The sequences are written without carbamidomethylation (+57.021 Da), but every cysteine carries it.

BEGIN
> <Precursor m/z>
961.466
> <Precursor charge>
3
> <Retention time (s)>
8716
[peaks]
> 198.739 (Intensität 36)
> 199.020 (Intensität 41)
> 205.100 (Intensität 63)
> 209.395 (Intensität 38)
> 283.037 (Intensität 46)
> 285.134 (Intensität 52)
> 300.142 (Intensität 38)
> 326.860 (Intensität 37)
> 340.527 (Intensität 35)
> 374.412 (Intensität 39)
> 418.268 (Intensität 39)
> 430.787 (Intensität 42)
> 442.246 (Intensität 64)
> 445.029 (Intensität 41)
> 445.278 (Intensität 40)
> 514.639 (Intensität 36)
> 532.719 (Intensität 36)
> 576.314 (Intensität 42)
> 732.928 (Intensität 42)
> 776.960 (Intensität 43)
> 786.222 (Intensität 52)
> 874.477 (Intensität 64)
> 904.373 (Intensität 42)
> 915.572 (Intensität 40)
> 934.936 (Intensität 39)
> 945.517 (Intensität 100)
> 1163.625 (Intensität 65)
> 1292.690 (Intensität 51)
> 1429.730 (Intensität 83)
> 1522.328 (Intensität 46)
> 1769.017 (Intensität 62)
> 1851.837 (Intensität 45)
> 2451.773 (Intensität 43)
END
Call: AGLTMNDIDVFEFHEAFAGQIMANLK (probable, 90%)
Chemical formula: C129H196N32O39S2; Theoretical neutral mass: 2881.3779 Da; Bond coverage: 7 of 25; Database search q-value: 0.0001; Order taken from the database: A1-F13, A16-F17, G19-I21, A23-K26
Fragment matches:
  445.28 y4
  576.31 y5
  874.48 y8
  945.52 y9
  1163.63 y11
  1292.69 y12
  1429.73 y13

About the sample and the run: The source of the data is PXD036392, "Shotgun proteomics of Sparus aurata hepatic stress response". Origin (species): Sparus aurata. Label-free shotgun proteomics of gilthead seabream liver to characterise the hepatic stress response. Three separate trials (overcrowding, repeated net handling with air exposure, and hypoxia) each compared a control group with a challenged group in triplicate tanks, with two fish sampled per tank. Sample conditions: material: liver; trial: overcrowding; time: 54 days. enzyme=trypsin. Which instrument? Q Exactive.